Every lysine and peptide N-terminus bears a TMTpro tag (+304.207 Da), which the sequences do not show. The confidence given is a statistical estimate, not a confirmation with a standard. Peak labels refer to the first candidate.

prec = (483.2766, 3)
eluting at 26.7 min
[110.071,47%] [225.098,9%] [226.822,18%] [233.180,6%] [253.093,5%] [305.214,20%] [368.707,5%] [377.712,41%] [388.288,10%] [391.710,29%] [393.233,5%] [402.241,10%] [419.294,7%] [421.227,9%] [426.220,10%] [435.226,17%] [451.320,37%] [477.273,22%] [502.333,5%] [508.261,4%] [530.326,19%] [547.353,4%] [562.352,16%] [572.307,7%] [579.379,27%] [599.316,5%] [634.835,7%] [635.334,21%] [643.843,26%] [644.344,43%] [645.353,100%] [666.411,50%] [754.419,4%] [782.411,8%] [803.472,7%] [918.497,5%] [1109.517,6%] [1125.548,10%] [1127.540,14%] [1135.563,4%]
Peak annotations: 451.32 [y(1) +K], 579.38 [y(2) +Q], 666.41 [y(3) +S], 803.47 [y(4) +H], 402.24 [y(4)++], 918.50 [y(5) +D], 530.33 [b(2) +PQ], 645.35 [b(3) +D], 782.41 [b(4) +H], 391.71 [b(4)++], 435.23 [b(5)++ +S], 562.35 [y(2)-NH3], 393.23 [y(4)-H2O++], 426.22 [b(5)-H2O++], 502.33 [a(2)], 754.42 [a(4)], 477.27 [precursor-H2O+++], 225.10 [internal HS], 253.09 [internal DH], 110.07 [imm. H], 305.21 [cleaved tag]
Suggested sequence: PQDHSQK
Match probability: 99%
Chemical formula: C50[13C]14H104N14[15N]4O19
Monoisotopic mass: 1446.8076 Da
Backbone bonds with an ion: 5 of 6
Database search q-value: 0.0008
Observed mass: 1446.808 Da

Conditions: The proteins underwent trypsin digestion. Measurements were performed with Orbitrap Fusion Lumos as the instrument.